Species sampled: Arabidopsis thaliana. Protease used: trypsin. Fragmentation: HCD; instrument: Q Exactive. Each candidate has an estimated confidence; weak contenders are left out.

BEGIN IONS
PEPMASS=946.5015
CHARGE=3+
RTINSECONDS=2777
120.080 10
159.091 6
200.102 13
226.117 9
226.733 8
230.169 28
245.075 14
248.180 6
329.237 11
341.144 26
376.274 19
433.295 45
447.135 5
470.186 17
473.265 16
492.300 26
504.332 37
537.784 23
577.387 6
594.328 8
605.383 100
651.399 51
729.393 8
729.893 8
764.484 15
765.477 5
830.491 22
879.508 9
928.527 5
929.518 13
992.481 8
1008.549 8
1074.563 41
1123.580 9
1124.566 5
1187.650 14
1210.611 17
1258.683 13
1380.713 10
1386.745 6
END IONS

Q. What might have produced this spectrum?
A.
- (+229.16)-VYLPQDELAQAGLSDEDIFAGK(+229.16) - 0.99

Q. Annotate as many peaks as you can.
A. imm. F = 120.080, AQ internal = 200.102, PQ internal = 226.117, tag ion = 230.169, DE internal = 245.075, b1 = 329.237, PQD internal = 341.144, y1 = 376.274, y2 = 433.295, SDED internal = 447.135, PQDE internal = 470.186, b2 = 492.300, y3 = 504.332, a3 = 577.387, b3 = 605.383, y4 = 651.399, y5 = 764.484, y5 13C = 765.477, b5 = 830.491, y6 = 879.508, y7 = 1008.549, b7 = 1074.563, y8 = 1123.580, y8 13C = 1124.566, b8 = 1187.650, y9 = 1210.611, b9 = 1258.683, y11 = 1380.713, b10 = 1386.745

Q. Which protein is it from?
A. Phytoene synthase 1, chloroplastic (PSY1, P37271), residues 308 to 329; the same sequence is also encoded elsewhere (other genes: 5).

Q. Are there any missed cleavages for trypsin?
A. None present.

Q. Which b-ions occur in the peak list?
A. b1, b2, b3, b5, b7, b8, b9 and b10.